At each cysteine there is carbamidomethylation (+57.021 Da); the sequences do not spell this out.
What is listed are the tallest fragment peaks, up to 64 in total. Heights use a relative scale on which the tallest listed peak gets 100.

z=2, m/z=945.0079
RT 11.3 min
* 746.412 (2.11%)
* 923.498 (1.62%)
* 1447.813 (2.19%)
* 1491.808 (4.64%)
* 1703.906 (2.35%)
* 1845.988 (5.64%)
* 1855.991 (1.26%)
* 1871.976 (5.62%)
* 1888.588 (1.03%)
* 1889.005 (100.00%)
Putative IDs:
1. [Carbamyl]-GQNVPVVFFNKEPSRK (0.25)
Precursor neutral mass: 1888.001 Da
Ions assigned: y12 = 1447.813, parent = 1889.005

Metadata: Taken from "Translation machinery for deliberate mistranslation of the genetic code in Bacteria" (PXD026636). Material from Escherichia coli was analysed. Sample details: material: affinity-purified GFP-mCherry reporter protein; extract: trypsin and chymotrypsin digest. Enzyme: trypsin. Instrument of acquisition: timsTOF Pro.